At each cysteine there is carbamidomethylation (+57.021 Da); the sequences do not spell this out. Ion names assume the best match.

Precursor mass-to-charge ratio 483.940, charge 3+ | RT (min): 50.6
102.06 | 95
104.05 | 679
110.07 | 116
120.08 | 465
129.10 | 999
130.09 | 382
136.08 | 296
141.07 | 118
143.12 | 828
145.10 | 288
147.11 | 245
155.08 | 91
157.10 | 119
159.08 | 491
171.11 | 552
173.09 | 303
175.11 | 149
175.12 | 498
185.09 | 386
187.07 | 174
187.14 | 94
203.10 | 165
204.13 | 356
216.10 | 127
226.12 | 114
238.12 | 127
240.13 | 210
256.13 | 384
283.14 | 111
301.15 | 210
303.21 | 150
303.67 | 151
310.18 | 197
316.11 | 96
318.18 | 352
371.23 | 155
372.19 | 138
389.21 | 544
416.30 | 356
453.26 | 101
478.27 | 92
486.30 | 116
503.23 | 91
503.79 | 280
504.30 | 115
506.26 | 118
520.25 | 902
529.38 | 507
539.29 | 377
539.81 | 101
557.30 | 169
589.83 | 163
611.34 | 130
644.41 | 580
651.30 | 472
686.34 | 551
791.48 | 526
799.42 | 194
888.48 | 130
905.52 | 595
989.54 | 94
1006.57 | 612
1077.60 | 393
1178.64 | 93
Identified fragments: immonium F (120.08) | a2 (143.12) | b2 (171.11) | y1 (175.12) | y2 (303.21) | y3 (416.30) | y7++ (453.26) | precursor-NH3+++ (478.27) | y8++ (503.79) | y4 (529.38) | y10++ (589.83) | y5 (644.41) | y6 (791.48) | y7-NH3 (888.48) | y7 (905.52) | y8-NH3 (989.54) | y8 (1006.57) | y9 (1077.60) | y10 (1178.64)
Top candidate: VATTATNFDILKR 0.99
Elemental formula: C64H108N18O20 | Share of listed intensity explained: 37% | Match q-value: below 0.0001 | Protein match: Cell cycle protein GpsB (gpsB, Q8DVL1) | Location: 85-97 | Species: Streptococcus mutans | Residues the ladder does not order: V1-A2
Likely co-fragmented peptide: DAEKLEIMMANGK, charge 3, m/z 483.91; its peaks: y1 (147.11) | b2 (187.07) | y2 (204.13) | b3 (316.11) | y3 (318.18) | y4 (389.21) | y5 (520.25) | y6 (651.30) | b6 (686.34) | b7 (799.42)

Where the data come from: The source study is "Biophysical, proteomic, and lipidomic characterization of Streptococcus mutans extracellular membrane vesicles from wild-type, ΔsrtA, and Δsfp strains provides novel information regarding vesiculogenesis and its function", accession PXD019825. Sample: Streptococcus mutans serotype C. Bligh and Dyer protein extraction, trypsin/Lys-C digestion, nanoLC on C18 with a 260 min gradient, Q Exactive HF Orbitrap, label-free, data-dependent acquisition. The sample: material: cytoplasmic membrane; medium: Terleckyj defined medium; genotype: wild type. Enzyme: trypsin. Measurements were performed with Q Exactive HF as the instrument.